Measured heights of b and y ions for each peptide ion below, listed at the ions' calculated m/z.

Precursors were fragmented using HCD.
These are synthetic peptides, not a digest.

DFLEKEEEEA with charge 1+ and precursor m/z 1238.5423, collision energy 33
263.103 : 1.00 = b_2+
376.187 : 0.56 = b_3+
762.367 : 0.26 = b_6+
505.229 : 0.24 = b_4+
734.320 : 0.23 = y_6+
891.409 : 0.08 = b_7+
863.363 : 0.06 = y_7+
633.324 : 0.04 = b_5+
219.098 : 0.03 = y_2+
976.447 : 0.02 = y_8+
1020.452 : 0.02 = b_8+

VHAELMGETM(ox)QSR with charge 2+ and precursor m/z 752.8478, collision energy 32
237.135 : 1.00 = b_2+
1268.561 : 0.61 = y_11+
308.172 : 0.41 = b_3+
703.314 : 0.39 = y_12++
1197.524 : 0.30 = y_10+
437.214 : 0.24 = b_4+
824.357 : 0.19 = y_7+
955.397 : 0.18 = y_8+
550.298 : 0.13 = b_5+
1068.481 : 0.12 = y_9+
681.339 : 0.11 = b_6+

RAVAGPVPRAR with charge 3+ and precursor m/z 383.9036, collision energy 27
455.272 : 1.00 = b_5+
497.301 : 0.43 = y_10++
499.310 : 0.24 = y_4+
175.119 : 0.15 = y_1+
461.783 : 0.13 = y_9++
250.159 : 0.13 = y_4++
276.666 : 0.11 = b_6++
651.394 : 0.08 = b_7+
246.156 : 0.07 = y_2+
488.296 : 0.05 = b_10++

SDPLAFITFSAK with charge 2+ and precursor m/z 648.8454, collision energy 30
884.488 : 1.00 = y_8+
547.816 : 0.73 = y_10++
813.451 : 0.64 = y_7+
997.572 : 0.27 = y_9+
666.382 : 0.23 = y_6+
553.298 : 0.20 = y_5+
300.119 : 0.16 = b_3+
1094.625 : 0.16 = y_10+
484.240 : 0.14 = b_5+
452.250 : 0.09 = y_4+
305.182 : 0.08 = y_3+
203.066 : 0.08 = b_2+
413.203 : 0.07 = b_4+
631.309 : 0.05 = b_6+
147.113 : 0.04 = y_1+
218.150 : 0.04 = y_2+
499.289 : 0.01 = y_9++

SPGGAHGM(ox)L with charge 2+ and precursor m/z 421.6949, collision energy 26
378.179 : 1.00 = y_8++
658.298 : 0.59 = y_7+
185.092 : 0.23 = b_2+
356.148 : 0.15 = b_8++
601.276 : 0.07 = y_6+
755.350 : 0.07 = y_8+
473.218 : 0.04 = y_4+
242.114 : 0.03 = b_3+
132.102 : 0.03 = y_1+
336.159 : 0.03 = y_3+
279.137 : 0.03 = y_2+
711.288 : 0.02 = b_8+
507.231 : 0.02 = b_6+
564.253 : 0.02 = b_7+

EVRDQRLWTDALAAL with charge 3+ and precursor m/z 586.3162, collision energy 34
777.905 : 1.00 = b_13++
742.386 : 0.97 = b_12++
650.326 : 0.83 = b_10++
685.844 : 0.75 = b_11++
132.102 : 0.59 = y_1+
203.139 : 0.37 = y_2+
813.423 : 0.28 = b_14++
500.246 : 0.18 = b_4+
814.449 : 0.08 = y_14++
764.915 : 0.05 = y_13++
229.118 : 0.03 = b_2+
385.219 : 0.02 = b_3+
628.305 : 0.02 = b_5+
392.707 : 0.02 = b_6++
592.812 : 0.01 = b_9++
274.176 : 0.01 = y_3+
542.288 : 0.01 = b_8++
449.249 : 0.01 = b_7++

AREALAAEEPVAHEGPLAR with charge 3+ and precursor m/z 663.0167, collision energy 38
513.314 : 1.00 = y_5+
941.469 : 0.84 = b_9+
642.357 : 0.71 = y_6+
812.426 : 0.63 = b_8+
850.453 : 0.57 = y_8+
779.416 : 0.53 = y_7+
683.383 : 0.40 = b_7+
612.346 : 0.37 = b_6+
390.212 : 0.34 = y_7++
1046.574 : 0.30 = y_10+
175.119 : 0.25 = y_1+
780.412 : 0.18 = y_15++
523.791 : 0.16 = y_10++
949.521 : 0.15 = y_9+
541.309 : 0.15 = b_5+
1208.627 : 0.14 = b_12+
425.730 : 0.13 = y_8++
456.293 : 0.11 = y_4+
1137.590 : 0.09 = b_11+
406.717 : 0.05 = b_8++
471.238 : 0.04 = b_9++
228.146 : 0.04 = b_2+
342.195 : 0.04 = b_7++
428.225 : 0.04 = b_4+
475.264 : 0.04 = y_9++
246.156 : 0.04 = y_2+
357.188 : 0.03 = b_3+
737.868 : 0.03 = b_14++
1175.617 : 0.02 = y_11+
871.447 : 0.02 = b_17++
673.347 : 0.02 = b_13++
519.764 : 0.02 = b_10++
766.379 : 0.02 = b_15++
1038.521 : 0.02 = b_10+
723.870 : 0.02 = y_14++
1304.659 : 0.01 = y_12+
306.677 : 0.01 = b_6++
688.352 : 0.01 = y_13++
588.312 : 0.01 = y_11++
1345.686 : 0.01 = b_13+
569.299 : 0.01 = b_11++

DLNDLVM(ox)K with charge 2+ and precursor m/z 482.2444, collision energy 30
735.371 : 1.00 = y_6+
294.148 : 0.51 = y_2+
229.118 : 0.44 = b_2+
393.217 : 0.40 = y_3+
621.328 : 0.34 = y_5+
343.161 : 0.28 = b_3+
506.301 : 0.26 = y_4+
147.113 : 0.17 = y_1+
458.188 : 0.09 = b_4+
368.189 : 0.04 = y_6++
571.272 : 0.03 = b_5+
424.731 : 0.01 = y_7++

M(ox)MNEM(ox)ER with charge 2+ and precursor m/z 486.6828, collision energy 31
694.282 : 1.00 = y_5+
175.119 : 0.56 = y_1+
304.162 : 0.32 = y_2+
580.240 : 0.26 = y_4+
825.323 : 0.20 = y_6+
451.197 : 0.19 = y_3+
279.083 : 0.19 = b_2+
413.165 : 0.18 = y_6++
347.645 : 0.06 = y_5++

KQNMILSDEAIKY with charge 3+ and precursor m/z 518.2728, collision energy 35
502.244 : 1.00 = b_4+
310.176 : 0.89 = y_2+
615.328 : 0.86 = b_5+
182.081 : 0.78 = y_1+
825.399 : 0.39 = y_7+
371.204 : 0.36 = b_3+
938.483 : 0.19 = y_8+
623.340 : 0.18 = y_5+
494.297 : 0.18 = y_4+
728.412 : 0.18 = b_6+
423.260 : 0.17 = y_3+
738.367 : 0.17 = y_6+
930.471 : 0.06 = b_8+
257.161 : 0.06 = b_2+
308.168 : 0.05 = b_5++
815.444 : 0.03 = b_7+
1130.551 : 0.03 = b_10+
364.710 : 0.02 = b_6++
408.226 : 0.02 = b_7++
1059.514 : 0.02 = b_9+
1243.635 : 0.01 = b_11+